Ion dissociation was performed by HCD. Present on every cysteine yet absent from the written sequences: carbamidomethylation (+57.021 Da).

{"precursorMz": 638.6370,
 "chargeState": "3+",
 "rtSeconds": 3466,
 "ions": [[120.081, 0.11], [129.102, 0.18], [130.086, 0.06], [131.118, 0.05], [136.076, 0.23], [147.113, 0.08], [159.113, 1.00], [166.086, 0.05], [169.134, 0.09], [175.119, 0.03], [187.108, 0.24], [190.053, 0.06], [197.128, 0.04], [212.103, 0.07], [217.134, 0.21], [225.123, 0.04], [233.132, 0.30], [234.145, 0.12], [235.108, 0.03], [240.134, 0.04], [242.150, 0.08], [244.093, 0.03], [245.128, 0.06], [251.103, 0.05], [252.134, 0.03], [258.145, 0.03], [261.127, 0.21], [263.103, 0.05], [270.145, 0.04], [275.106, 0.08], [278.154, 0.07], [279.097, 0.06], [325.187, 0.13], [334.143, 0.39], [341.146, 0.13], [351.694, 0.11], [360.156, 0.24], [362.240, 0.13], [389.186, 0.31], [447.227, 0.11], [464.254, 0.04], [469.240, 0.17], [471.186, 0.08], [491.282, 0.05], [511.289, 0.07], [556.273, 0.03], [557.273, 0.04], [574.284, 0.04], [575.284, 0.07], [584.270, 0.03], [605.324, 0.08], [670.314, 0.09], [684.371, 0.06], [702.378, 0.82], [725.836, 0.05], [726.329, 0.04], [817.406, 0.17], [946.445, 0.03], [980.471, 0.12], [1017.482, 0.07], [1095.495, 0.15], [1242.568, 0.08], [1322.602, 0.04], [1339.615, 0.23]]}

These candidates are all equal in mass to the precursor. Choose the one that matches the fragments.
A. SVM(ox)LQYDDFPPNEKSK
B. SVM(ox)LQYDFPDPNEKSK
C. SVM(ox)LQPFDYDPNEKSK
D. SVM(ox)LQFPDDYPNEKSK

Best fit: C

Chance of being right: 99%
Peak assignments: F immonium (120.081), y_1-H2O (129.102), y_1-NH3 (130.086), Y immonium (136.076), y_1 (147.113), a_2 (159.113), b_2 (187.108), internal-PN (212.103), internal-PF-CO (217.134), internal-M(ox)L-CO (233.132), y_2 (234.145), internal-FD-CO (235.108), internal-EK-H2O (240.134), internal-LQ (242.150), internal-NE (244.093), internal-PF (245.128), internal-DY-CO (251.103), internal-EK (258.145), internal-M(ox)L (261.127), internal-FD (263.103), b_3-CH4SO (270.145), internal-DY (279.097), b_3 (334.143), internal-PNE (341.146), y_6(2+) (351.694), internal-PFD (360.156), y_3 (362.240), internal-M(ox)LQ (389.186), b_4 (447.227), internal-PNEK (469.240), y_4 (491.282), b_5-CH4SO (511.289), internal-PNEKS (556.273), b_5-H2O (557.273), b_5 (575.284), y_5 (605.324), y_11(2+) (670.314), y_6-H2O (684.371), y_6 (702.378), y_7 (817.406), y_8 (980.471), y_9 (1095.495), y_10 (1242.568), y_11-NH3 (1322.602), y_11 (1339.615)